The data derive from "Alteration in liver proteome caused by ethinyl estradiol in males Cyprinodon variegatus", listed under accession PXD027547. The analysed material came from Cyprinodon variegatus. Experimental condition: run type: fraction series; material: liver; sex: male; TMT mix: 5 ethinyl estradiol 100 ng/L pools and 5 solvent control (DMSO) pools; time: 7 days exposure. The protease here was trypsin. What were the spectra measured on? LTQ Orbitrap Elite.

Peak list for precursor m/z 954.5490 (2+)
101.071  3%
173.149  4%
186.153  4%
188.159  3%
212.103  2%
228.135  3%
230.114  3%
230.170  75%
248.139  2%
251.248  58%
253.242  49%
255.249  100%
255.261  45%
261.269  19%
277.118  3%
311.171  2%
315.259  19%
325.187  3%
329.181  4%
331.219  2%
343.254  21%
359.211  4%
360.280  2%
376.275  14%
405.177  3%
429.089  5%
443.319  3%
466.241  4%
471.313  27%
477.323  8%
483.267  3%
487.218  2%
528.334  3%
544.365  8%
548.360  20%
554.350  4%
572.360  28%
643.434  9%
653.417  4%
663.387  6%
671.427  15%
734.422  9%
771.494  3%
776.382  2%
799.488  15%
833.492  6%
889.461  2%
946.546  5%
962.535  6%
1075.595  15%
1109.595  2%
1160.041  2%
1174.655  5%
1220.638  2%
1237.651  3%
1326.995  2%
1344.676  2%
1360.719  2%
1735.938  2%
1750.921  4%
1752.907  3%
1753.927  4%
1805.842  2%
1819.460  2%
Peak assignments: {"y1 +K(+229.16)": 376.275, "y2 +T": 477.323, "y3 +A": 548.360, "y4 +D": 663.387, "y5 +A": 734.422, "y6 +V": 833.492, "y7 +E": 962.535, "y8 +F": 1109.595, "y9 +Q": 1237.651, "b1 +(+229.16)-L": 343.254, "b2 +Q": 471.313, "b3 +T": 572.360, "b4 +V": 671.427, "b5 +Q": 799.488, "b6 +F": 946.546, "b7 +E": 1075.595, "b8 +V": 1174.655, "b10 +AD": 1360.719, "y9-NH3": 1220.638, "b3-H2O": 554.350, "b4-H2O": 653.417, "a1": 315.259, "a2": 443.319, "a3": 544.365, "a4": 643.434, "a5": 771.494, "QTV-H2O internal": 311.171, "QTV internal": 329.181, "QFE internal": 405.177, "Q immonium": 101.071, "cleaved tag": 230.170}
Interpretation: (+229.16)-LQTVQFEVADATK(+229.16)
Reliability: 99%
Modified residues: a TMT 6/10/11-plex tag on the N-terminus and a TMT 6/10/11-plex tag on K13
Molecular formula: C80[13C]8H144N18[15N]2O26
Mass error: +3.4 ppm
Share of listed intensity explained: 50%
Bonds covered: 12 of 12
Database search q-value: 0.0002
Observed mass: 1907.083 Da